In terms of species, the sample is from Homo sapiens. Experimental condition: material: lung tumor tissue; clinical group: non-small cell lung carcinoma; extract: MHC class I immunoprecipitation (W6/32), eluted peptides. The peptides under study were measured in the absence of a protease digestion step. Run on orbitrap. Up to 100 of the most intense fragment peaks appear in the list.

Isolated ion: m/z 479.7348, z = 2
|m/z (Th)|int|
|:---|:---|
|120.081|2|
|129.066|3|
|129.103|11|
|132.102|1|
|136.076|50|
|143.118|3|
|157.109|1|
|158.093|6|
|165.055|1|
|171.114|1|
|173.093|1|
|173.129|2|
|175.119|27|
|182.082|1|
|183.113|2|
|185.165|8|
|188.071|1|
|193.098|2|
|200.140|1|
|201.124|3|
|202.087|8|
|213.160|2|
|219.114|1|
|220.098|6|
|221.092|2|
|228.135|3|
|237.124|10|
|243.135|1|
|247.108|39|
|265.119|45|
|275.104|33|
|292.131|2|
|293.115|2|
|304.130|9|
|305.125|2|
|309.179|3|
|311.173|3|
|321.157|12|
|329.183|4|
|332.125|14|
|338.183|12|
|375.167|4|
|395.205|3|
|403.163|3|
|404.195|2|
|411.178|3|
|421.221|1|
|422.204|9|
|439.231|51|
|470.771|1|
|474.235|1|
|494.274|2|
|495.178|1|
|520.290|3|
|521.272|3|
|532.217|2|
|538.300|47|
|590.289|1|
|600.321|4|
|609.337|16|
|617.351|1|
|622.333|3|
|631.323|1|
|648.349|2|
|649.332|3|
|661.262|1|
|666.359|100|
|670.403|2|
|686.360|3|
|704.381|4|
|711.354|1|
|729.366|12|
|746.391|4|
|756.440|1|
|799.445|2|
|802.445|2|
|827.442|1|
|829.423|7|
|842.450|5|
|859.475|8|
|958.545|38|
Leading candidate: EYGAVTYR, 0.99
Modified residues: none
Molecular formula: C43H63N11O14
Monoisotopic mass: 957.4556 Da
Precursor error: -0.6 ppm
Matched intensity: 68%
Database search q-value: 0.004
Neutral mass: 957.455 Da
What each peak is:
666.359  y6
439.231  y3
136.076  imm Y
538.300  y4
265.119  a2
275.104  b2-18
175.119  y1
609.337  y5
332.125  b3-18
321.157  y2-17
338.183  y2
422.204  y3-17
829.423  y7
158.093  y1-17
329.183  internal GAVT
201.124  internal VT
143.118  internal AV-28
649.332  y6-17
129.066  internal GA
228.135  internal GAV
403.163  b4-18
520.290  y4-18
521.272  y4-17
221.092  internal YG
648.349  y6-18
183.113  internal VT-18
193.098  internal YG-28
292.131  internal YGA
293.115  b2
173.129  internal VT-28
157.109  y1-18
421.221  y3-18
171.114  internal AV